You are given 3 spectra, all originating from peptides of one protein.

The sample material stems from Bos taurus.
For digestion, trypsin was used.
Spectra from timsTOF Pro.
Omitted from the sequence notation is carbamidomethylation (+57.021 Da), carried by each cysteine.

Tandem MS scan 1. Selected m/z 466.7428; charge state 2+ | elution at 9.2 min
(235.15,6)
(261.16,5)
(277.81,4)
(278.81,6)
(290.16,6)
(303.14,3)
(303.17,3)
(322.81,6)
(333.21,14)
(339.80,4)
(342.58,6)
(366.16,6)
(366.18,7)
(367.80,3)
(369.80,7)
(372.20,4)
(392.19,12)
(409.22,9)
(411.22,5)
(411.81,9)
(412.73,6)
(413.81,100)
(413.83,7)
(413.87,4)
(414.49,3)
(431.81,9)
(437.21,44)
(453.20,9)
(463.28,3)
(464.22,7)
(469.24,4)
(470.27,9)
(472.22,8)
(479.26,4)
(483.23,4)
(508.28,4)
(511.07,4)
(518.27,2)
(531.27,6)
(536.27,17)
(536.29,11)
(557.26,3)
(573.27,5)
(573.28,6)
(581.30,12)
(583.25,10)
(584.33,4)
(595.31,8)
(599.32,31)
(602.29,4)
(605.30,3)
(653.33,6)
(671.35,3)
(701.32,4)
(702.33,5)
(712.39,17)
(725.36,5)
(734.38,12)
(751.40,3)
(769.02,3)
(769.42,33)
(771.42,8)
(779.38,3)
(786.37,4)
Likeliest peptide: YGLEHVSK, probability 99%
Marked peaks:
(235.15,6) none
(261.16,5) none
(277.81,4) none
(278.81,6) none
(290.16,6) none
(303.14,3) none
(303.17,3) none
(322.81,6) none
(333.21,14) y3
(339.80,4) none
(342.58,6) none
(366.16,6) none
(366.18,7) int. EHV
(367.80,3) none
(369.80,7) none
(372.20,4) none
(392.19,12) none
(409.22,9) none
(411.22,5) none
(411.81,9) none
(412.73,6) none
(413.81,100) none
(413.83,7) none
(413.87,4) none
(414.49,3) none
(431.81,9) none
(437.21,44) int. GLEH
(453.20,9) none
(463.28,3) none
(464.22,7) none
(469.24,4) none
(470.27,9) y4
(472.22,8) none
(479.26,4) int. LEHV
(483.23,4) none
(508.28,4) none
(511.07,4) none
(518.27,2) none
(531.27,6) none
(536.27,17) none
(536.29,11) none
(557.26,3) none
(573.27,5) none
(573.28,6) none
(581.30,12) y5-18
(583.25,10) none
(584.33,4) none
(595.31,8) none
(599.32,31) y5
(602.29,4) none
(605.30,3) none
(653.33,6) none
(671.35,3) none
(701.32,4) none
(702.33,5) none
(712.39,17) y6
(725.36,5) none
(734.38,12) none
(751.40,3) y7-18
(769.02,3) none
(769.42,33) y7
(771.42,8) none
(779.38,3) none
(786.37,4) b7

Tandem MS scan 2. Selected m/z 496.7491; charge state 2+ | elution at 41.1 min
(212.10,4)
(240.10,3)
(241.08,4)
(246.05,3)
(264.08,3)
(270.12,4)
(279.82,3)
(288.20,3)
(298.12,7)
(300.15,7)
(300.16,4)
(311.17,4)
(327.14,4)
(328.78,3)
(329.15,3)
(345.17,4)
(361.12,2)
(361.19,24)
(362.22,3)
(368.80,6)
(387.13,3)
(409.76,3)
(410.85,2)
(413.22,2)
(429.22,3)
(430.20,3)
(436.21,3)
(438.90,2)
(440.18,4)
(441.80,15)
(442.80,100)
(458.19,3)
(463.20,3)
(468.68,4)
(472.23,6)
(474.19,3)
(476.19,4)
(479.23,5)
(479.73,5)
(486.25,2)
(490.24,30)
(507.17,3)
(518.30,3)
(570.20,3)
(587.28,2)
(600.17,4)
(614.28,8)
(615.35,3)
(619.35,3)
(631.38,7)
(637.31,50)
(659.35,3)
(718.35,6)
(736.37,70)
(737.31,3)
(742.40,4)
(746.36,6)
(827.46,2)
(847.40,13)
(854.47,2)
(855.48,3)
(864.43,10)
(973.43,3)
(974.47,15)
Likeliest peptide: QQVFEWR, probability 99%
Marked peaks:
(212.10,4) none
(240.10,3) b2-17
(241.08,4) none
(246.05,3) none
(264.08,3) none
(270.12,4) none
(279.82,3) none
(288.20,3) none
(298.12,7) none
(300.15,7) none
(300.16,4) none
(311.17,4) none
(327.14,4) none
(328.78,3) none
(329.15,3) none
(345.17,4) none
(361.12,2) none
(361.19,24) y2
(362.22,3) none
(368.80,6) none
(387.13,3) none
(409.76,3) none
(410.85,2) none
(413.22,2) none
(429.22,3) none
(430.20,3) none
(436.21,3) none
(438.90,2) none
(440.18,4) none
(441.80,15) none
(442.80,100) none
(458.19,3) none
(463.20,3) none
(468.68,4) none
(472.23,6) y3-18
(474.19,3) none
(476.19,4) none
(479.23,5) none
(479.73,5) none
(486.25,2) none
(490.24,30) y3
(507.17,3) none
(518.30,3) none
(570.20,3) none
(587.28,2) none
(600.17,4) none
(614.28,8) b5-18
(615.35,3) none
(619.35,3) none
(631.38,7) none
(637.31,50) y4
(659.35,3) none
(718.35,6) none
(736.37,70) y5
(737.31,3) none
(742.40,4) none
(746.36,6) none
(827.46,2) none
(847.40,13) y6-17
(854.47,2) none
(855.48,3) none
(864.43,10) y6
(973.43,3) none
(974.47,15) none

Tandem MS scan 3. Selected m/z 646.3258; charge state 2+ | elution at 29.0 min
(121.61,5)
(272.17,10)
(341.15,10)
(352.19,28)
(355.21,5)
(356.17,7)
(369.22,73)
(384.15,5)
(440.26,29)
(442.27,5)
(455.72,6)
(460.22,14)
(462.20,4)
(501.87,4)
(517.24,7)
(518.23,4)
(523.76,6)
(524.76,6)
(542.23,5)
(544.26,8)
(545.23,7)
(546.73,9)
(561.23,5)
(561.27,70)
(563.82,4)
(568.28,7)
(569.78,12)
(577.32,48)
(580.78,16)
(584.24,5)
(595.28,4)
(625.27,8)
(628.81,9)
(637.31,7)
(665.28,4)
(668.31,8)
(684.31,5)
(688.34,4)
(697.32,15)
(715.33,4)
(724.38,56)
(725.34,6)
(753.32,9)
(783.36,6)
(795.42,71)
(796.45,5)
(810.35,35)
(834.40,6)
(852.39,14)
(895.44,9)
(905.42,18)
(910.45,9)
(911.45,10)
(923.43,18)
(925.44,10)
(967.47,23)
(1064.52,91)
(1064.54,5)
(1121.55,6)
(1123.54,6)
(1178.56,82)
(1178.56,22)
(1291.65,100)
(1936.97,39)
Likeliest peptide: LGGPGDAFHAPPR, probability 99%
Marked peaks:
(121.61,5) none
(272.17,10) y2
(341.15,10) int. PGDA
(352.19,28) y3-17
(355.21,5) none
(356.17,7) none
(369.22,73) y3
(384.15,5) none
(440.26,29) y4
(442.27,5) none
(455.72,6) none
(460.22,14) none
(462.20,4) none
(501.87,4) none
(517.24,7) none
(518.23,4) none
(523.76,6) y10-18(2+)
(524.76,6) none
(542.23,5) none
(544.26,8) none
(545.23,7) none
(546.73,9) none
(561.23,5) none
(561.27,70) y11(2+)
(563.82,4) none
(568.28,7) b7
(569.78,12) none
(577.32,48) y5
(580.78,16) y12-18(2+)
(584.24,5) none
(595.28,4) none
(625.27,8) int. PGDAFH
(628.81,9) none
(637.31,7) parent-18(2+)
(665.28,4) none
(668.31,8) none
(684.31,5) none
(688.34,4) none
(697.32,15) b8-18
(715.33,4) b8
(724.38,56) y6
(725.34,6) none
(753.32,9) none
(783.36,6) none
(795.42,71) y7
(796.45,5) none
(810.35,35) none
(834.40,6) none
(852.39,14) b9
(895.44,9) a10
(905.42,18) b10-18
(910.45,9) y8
(911.45,10) y8 M+1
(923.43,18) b10
(925.44,10) none
(967.47,23) y9
(1064.52,91) y10
(1064.54,5) none
(1121.55,6) y11
(1123.54,6) none
(1178.56,82) none
(1178.56,22) y12
(1291.65,100) parent
(1936.97,39) none

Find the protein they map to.
Alpha-L-iduronidase (IDUA, A0AAA9TNQ4).

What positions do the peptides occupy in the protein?
QQVFEWR (146-152), YGLEHVSK (166-173), LGGPGDAFHAPPR (217-229).

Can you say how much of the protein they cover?
28 of 793 amino acid residues (4%).